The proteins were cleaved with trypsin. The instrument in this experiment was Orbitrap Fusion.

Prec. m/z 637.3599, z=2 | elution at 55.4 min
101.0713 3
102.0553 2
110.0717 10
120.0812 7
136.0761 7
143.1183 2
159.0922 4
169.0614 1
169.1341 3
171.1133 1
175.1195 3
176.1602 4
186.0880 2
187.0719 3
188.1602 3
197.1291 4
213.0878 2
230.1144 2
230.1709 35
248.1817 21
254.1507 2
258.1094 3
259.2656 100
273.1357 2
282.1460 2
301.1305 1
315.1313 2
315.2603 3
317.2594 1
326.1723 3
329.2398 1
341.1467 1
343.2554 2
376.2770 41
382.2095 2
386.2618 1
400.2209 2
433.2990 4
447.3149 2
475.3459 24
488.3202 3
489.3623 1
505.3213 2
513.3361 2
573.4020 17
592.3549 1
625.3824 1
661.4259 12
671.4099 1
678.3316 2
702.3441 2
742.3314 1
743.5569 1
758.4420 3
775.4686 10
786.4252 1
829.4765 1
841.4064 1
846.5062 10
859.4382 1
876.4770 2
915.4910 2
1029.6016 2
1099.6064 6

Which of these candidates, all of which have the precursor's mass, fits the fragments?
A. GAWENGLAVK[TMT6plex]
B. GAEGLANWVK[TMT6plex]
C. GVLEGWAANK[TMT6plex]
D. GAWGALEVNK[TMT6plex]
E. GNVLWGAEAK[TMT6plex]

B - GAEGLANWVK[TMT6plex].

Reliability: 0.99
What each peak is: y1 (376.2770), whole tag (230.1709), y2 (475.3459), y3 (661.4259), y5 (846.5062), y4 (775.4686), immonium W (159.0922), a2 (101.0713), b3 (258.1094), y4-NH3 (758.4420), immonium E (102.0553), b4 (315.1313), a3 (230.1144), y5-NH3 (829.4765)